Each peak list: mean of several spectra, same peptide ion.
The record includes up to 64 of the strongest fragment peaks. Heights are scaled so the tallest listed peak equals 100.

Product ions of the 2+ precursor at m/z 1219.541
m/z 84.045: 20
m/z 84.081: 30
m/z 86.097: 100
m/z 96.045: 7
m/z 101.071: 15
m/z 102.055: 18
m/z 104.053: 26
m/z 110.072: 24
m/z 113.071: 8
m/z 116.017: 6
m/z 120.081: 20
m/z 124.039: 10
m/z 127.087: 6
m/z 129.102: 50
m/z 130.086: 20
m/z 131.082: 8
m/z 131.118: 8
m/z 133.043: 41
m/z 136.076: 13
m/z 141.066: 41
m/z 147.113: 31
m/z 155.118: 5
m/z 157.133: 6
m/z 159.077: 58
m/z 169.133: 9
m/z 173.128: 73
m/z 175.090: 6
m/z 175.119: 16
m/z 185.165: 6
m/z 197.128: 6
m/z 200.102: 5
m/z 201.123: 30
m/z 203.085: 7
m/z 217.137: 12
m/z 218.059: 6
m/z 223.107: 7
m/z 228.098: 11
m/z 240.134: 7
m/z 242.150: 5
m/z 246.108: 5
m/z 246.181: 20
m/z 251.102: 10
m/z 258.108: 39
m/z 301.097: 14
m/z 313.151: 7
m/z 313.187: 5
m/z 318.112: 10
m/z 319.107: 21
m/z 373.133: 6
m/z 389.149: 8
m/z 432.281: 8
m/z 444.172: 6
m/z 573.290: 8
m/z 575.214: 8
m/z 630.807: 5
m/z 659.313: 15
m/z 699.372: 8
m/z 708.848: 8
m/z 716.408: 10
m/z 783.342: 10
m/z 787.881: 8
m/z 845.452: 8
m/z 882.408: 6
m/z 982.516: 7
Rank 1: GEADAM(ox)IC(cam)GTVGDYHEHFSVVK
Conf.: very strong
PTMs: oxidation on M6 and carbamidomethylation on C8
Elemental formula: C104H156N28O36S2
Theoretical neutral mass: 2437.0678 Da
Intensity explained: 70%
Species: Escherichia coli
Fragment annotation:
  84.045 imm(E-H2O)
  84.081 imm(K-NH3)
  86.097 imm(L/I)
  102.055 imm(E)
  104.053 imm(M)
  110.072 imm(H)
  120.081 imm(F)
  129.102 y1-H2O
  130.086 y1-NH3
  133.043 imm(C(cam))
  136.076 imm(Y)
  147.113 y1
  159.077 a2
  173.128 int. TV-CO
  201.123 int. TV
  218.059 int. C(cam)G
  246.181 y2
  258.108 b3
  301.097 int. C(cam)GT-H2O
  319.107 int. C(cam)GT
  373.133 b4
  432.281 y4
  444.172 b5
  659.313 y11(2+)
  708.848 y12(2+)
  716.408 y6
  787.881 y14(2+)
  845.452 y7
  982.516 y8

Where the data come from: The sample was obtained from Escherichia coli. Precursors were fragmented using HCD.